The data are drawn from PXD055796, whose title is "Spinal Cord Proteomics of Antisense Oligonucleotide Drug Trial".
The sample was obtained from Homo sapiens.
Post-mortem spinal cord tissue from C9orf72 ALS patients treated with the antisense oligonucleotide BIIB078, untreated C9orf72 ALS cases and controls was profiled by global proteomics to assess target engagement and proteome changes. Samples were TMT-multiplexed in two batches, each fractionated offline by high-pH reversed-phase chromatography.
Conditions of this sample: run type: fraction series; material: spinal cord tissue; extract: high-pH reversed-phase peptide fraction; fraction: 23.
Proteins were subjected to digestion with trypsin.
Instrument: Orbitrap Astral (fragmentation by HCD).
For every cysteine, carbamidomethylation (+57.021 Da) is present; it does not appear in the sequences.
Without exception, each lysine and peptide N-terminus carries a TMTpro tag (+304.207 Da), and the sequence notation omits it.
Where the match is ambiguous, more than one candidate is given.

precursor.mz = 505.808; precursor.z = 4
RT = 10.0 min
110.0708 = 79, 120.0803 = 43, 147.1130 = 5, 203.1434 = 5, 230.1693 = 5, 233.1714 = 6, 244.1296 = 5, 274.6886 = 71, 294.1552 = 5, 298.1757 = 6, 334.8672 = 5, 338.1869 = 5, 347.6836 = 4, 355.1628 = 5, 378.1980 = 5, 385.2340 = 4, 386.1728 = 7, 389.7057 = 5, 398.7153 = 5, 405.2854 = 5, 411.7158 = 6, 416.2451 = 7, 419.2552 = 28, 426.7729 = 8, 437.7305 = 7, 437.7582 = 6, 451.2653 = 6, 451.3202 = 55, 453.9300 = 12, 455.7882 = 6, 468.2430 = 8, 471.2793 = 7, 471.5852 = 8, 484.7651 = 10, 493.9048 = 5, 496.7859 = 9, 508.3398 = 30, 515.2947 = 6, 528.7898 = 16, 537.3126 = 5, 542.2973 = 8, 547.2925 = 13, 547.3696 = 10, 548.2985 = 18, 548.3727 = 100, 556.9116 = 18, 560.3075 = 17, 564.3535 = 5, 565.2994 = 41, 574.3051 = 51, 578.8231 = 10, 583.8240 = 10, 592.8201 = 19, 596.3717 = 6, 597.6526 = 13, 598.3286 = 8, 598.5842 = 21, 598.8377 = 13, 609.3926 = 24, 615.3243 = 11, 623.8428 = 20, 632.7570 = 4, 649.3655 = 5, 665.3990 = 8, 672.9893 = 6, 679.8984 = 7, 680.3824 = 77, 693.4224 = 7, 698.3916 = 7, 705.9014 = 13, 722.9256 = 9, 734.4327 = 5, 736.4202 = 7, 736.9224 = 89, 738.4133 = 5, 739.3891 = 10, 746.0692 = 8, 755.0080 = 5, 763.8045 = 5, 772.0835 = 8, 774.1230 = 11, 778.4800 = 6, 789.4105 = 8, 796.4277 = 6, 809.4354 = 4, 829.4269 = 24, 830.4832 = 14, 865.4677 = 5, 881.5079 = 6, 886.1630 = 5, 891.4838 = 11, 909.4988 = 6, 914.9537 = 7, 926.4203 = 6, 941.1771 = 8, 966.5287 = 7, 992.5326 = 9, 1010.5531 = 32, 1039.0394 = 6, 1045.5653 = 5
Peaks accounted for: 110.0708 [immonium H], 120.0803 [immonium F], 274.6886 [y2^2], 419.2552 [b1], 451.2653 [internal-ITHV], 451.3202 [y1], 548.2985 [b2], 548.3727 [y2], 565.2994 [b7-H2O^2], 574.3051 [b7^2], 615.3243 [b8-NH3^2], 623.8428 [b8^2], 680.3824 [b9^2], 736.9224 [b10^2], 881.5079 [a5], 891.4838 [b5-H2O], 909.4988 [b5], 992.5326 [b6-H2O], 1010.5531 [b6]
Possible identities:
1) NEFTITHVLIPK, very high
PTMs: only the fixed ones
Elemental formula: C82[13C]14H156N18[15N]4O24
Theoretical neutral mass: 2019.2014 Da
Share of listed intensity explained: 53%
Backbone bonds with an ion: 9 of 11
Protein: STAM-binding protein (STAMBP, O95630)
Location: 292-303